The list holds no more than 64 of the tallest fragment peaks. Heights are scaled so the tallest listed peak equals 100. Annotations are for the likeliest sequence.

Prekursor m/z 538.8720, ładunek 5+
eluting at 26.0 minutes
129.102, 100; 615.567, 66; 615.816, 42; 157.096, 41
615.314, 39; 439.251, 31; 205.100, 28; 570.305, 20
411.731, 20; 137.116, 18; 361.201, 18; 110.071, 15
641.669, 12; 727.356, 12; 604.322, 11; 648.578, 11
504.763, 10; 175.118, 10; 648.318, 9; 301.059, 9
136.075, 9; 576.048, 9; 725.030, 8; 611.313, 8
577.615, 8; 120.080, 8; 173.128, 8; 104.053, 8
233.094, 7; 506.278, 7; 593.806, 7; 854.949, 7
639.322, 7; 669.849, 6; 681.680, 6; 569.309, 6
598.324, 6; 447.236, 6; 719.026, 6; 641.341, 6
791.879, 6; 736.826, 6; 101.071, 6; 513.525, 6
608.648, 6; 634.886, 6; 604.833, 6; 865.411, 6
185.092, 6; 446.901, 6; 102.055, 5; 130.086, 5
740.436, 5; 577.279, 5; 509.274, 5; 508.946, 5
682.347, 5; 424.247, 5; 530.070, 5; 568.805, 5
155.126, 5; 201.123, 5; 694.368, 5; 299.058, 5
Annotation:
* 175.12 = y1 +R
* 694.37 = y5
* 411.73 = y6 2+ +K
* 504.76 = y8 2+ +AD
* 568.81 = y9 2+ +K
* 604.32 = y10 2+ +A
* 669.85 = y11 2+ +M
* 446.90 = y11 3+
* 727.36 = y12 2+ +D
* 791.88 = y13 2+ +E
* 865.41 = y14 2+ +F
* 577.28 = y14 3+
* 681.68 = y17 3+ +KGK
* 233.09 = b2 +TM
* 205.10 = a2
* 102.06 = imm E
* 104.05 = imm M
* 120.08 = imm F
* 136.08 = imm Y
* 447.24 = y11 3+ isotope
* 569.31 = y9 2+ isotope
* 577.62 = y14 3+ isotope
Sequences that fit:
- TMSAKEKGKFEDMAKADKARYER (confidence 0.99)
Modified residues: none
Elemental formula: C114H188N34O37S2
Share of listed intensity explained: 24%
Bond coverage: 12 of 22
Source protein: High mobility group protein B1 (HMGB1, P09429)
Protein positions: 51-73

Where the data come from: The analysed material came from Homo sapiens. Experimental condition: material: cell lysate; method: SILAC, Q Exactive; silac pair: MCF-10A vs MCF-7. Proteins were cut into peptides with trypsin. Fragmentation technique: HCD.